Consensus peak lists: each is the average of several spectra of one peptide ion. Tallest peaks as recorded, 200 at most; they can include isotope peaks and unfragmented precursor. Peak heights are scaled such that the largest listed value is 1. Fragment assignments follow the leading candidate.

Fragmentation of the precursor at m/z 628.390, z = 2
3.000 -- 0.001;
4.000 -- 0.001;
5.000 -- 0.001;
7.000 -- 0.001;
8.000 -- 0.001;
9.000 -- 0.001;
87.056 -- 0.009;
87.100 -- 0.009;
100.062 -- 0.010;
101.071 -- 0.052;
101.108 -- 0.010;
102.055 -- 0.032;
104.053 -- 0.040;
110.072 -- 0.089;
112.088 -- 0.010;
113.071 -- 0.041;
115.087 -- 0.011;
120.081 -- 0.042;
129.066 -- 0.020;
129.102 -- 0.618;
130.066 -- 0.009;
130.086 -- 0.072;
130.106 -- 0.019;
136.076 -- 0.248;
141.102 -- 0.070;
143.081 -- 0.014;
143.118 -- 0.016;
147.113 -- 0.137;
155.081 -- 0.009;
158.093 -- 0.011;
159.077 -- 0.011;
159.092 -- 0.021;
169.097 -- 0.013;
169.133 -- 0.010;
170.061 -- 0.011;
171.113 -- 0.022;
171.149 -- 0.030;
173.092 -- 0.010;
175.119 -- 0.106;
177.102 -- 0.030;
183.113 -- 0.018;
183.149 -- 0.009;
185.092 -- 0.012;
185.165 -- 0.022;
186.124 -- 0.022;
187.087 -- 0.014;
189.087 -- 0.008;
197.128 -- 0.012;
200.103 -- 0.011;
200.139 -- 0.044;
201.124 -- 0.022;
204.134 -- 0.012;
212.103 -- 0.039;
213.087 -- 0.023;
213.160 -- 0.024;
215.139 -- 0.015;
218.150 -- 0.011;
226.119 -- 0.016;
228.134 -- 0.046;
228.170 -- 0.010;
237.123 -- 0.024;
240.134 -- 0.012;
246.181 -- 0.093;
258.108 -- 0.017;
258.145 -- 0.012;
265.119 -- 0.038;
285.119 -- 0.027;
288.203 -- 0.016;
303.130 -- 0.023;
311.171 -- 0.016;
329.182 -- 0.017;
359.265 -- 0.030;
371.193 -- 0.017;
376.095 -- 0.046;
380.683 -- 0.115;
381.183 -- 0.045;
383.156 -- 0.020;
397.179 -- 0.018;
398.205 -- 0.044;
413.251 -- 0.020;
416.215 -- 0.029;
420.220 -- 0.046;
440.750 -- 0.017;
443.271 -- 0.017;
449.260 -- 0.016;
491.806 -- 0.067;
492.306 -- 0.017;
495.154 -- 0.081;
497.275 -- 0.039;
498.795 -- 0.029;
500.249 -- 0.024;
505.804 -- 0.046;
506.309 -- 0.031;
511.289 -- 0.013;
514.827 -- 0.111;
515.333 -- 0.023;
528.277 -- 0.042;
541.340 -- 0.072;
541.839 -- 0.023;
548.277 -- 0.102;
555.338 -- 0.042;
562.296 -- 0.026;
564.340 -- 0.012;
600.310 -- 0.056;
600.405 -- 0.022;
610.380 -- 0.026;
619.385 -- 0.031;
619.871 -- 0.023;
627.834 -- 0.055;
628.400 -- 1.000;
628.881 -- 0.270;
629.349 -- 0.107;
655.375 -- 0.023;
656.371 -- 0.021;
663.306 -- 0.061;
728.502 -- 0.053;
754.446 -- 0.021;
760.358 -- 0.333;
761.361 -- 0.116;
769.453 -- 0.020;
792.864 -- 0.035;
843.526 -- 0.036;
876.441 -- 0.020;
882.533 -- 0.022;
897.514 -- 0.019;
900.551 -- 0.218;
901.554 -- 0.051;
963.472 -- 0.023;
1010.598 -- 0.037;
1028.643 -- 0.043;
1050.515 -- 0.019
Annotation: 147.113 y1, 246.181 y2, 359.265 y3, 600.405 y5, 728.502 y6, 843.526 y7, 900.551 y8, 1028.643 y9, 514.827 y9 2+, 228.134 b3, 413.251 b5, 528.277 b6, 769.453 b8, 897.514 b9, 449.260 b9 2+, 1010.598 b10, 505.804 b10 2+, 555.338 b11 2+, 129.102 y1-H2O, 130.086 y1-NH3, 228.170 y2-H2O, 440.750 b9-NH3 2+, 87.056 a2, 200.139 a3, 619.385 precursor-H2O 2+, 619.871 precursor-NH3 2+, 101.071 Q immonium, 101.108 K immonium, 130.106 y1-H2O M+1, 506.309 b10 2+ M+1, 515.333 y9 2+ M+1, 901.554 y8 M+1
Ranking: {"GGIKGN[Deamidated]KLQIVK": 0.99}
Elemental formula: C56H102N16O16; Calculated mass: 1254.7660 Da; Explained intensity: 31%; Source protein: Leu/Ile/Val-binding protein (livJ, P0AD96); Taxon: Escherichia coli

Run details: Organism(s): Escherichia coli. The method of fragmentation was HCD.